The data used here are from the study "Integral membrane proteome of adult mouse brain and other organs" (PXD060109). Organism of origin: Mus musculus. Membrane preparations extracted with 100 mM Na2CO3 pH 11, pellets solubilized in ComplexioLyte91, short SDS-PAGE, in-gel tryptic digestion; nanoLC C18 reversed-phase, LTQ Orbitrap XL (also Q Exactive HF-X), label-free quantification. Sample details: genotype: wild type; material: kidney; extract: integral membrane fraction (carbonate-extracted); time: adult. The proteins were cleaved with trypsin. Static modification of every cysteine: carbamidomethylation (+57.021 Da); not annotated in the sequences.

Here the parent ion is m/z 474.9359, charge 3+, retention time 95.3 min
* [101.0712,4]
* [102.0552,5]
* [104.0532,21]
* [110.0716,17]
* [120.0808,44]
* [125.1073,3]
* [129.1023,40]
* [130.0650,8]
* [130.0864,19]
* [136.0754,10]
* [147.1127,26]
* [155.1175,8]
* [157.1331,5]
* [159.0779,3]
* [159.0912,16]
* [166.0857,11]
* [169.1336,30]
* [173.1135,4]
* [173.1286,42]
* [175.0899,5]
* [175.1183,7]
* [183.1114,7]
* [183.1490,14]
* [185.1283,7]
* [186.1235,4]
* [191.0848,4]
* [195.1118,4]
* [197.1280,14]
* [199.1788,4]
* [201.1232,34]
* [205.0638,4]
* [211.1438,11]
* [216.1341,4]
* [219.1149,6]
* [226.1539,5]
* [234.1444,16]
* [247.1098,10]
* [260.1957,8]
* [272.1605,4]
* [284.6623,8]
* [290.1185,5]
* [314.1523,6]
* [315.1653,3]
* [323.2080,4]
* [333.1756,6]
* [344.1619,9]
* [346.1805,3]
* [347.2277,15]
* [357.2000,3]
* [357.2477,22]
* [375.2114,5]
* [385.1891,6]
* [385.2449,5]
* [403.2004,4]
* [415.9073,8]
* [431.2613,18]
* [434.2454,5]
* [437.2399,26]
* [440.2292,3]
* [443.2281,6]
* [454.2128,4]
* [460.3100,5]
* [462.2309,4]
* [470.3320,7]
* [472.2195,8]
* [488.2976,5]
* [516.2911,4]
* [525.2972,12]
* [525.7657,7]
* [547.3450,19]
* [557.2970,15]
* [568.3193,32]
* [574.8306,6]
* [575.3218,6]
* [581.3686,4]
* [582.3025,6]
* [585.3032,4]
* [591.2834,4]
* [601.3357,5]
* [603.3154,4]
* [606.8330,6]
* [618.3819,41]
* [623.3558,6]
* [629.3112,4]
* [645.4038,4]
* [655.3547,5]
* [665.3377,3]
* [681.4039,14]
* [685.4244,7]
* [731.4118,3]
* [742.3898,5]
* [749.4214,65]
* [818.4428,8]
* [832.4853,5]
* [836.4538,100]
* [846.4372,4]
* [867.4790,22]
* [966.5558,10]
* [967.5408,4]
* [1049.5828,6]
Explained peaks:
147.11,y(1)
260.20,y(2)
431.26,y(5)
216.13,y(5)(2+)
568.32,y(6)
284.66,y(6)(2+)
681.40,y(7)
867.48,y(8)
434.25,y(8)(2+)
966.56,y(9)
557.30,y(10)(2+)
606.83,y(11)(2+)
655.35,y(12)(2+)
437.24,y(12)(3+)
211.14,b(2)
742.39,b(6)
582.30,b(11)(2+)
129.10,y(1)-H2O
130.09,y(1)-NH3
1049.58,y(10)-CH4SO
525.30,y(10)-CH4SO(2+)
574.83,y(11)-CH4SO(2+)
623.36,y(12)-CH4SO(2+)
183.15,a(2)
344.16,int(PVM[Oxidation])
346.18,int(VM[Oxidation]V)
629.31,int(PVM[Oxidation]VW)
104.05,imm M
110.07,imm H
159.09,imm W
Rank 1: LPVM[Oxidation]VWIHGGGLK
Probability: 99%
Modified residues: oxidation on M4
Elemental formula: C67H107N17O15S
Precursor error: +0.4 ppm
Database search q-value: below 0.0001
Protein: Carboxylesterase 1F (Ces1f, Q91WU0)
Location: 133-145
Protein's organism: Mus musculus
Observed mass: 1421.786 Da
Likely also present: ISMASLLSK/2 at m/z 475.27, with b(2) 201.12, y(2) 234.14, y(3) 347.23, b(4) 403.20, y(4) 460.31, y(5) 547.35, b(6) 603.32, y(6) 618.38, y(7) 749.42, y(8) 836.45